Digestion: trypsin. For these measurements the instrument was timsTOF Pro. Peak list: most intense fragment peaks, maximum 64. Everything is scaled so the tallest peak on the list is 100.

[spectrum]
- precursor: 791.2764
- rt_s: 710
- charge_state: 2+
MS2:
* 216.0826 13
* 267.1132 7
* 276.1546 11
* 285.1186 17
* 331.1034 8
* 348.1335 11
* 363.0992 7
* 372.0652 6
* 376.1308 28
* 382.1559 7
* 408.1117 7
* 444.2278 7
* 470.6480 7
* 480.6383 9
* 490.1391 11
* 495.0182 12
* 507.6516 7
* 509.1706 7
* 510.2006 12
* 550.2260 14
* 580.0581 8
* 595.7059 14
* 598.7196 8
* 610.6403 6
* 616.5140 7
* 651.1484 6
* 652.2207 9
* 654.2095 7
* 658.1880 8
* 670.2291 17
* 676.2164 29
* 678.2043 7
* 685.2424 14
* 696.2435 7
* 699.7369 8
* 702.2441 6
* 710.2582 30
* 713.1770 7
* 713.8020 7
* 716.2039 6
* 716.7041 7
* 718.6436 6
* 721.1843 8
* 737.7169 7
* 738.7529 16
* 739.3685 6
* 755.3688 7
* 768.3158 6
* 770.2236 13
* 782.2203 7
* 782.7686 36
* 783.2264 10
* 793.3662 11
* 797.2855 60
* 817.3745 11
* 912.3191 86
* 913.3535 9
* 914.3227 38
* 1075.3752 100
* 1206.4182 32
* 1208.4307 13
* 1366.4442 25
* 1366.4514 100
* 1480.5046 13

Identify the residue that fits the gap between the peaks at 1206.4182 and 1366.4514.
With a residue mass of 160.0306, cysteine (C) with carbamidomethylation matches the gap of 160.0332.

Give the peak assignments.
y2 = 276.1546 | a3 = 348.1335 | b3 = 376.1308 | b4-NH3 = 490.1391 | y4 = 550.2260 | b5-H2O = 652.2207 | b5 = 670.2291 | y5 = 710.2582 | precursor-NH3++ = 782.7686 | y6 = 797.2855 | y7 = 912.3191 | y8 = 1075.3752 | y9 = 1206.4182 | y10 = 1366.4514 | y11 = 1480.5046

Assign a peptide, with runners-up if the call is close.
* TNC(+57.02)MYDSC(+57.02)NC(+57.02)EK	0.99

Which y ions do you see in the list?
y2, y4, y5, y6, y7, y8, y9, y10 and y11.

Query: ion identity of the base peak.
The peak at m/z 1366.4514 belongs to y10, i.e. the last 10 residues (CMYDSCNCEK), charge 1+.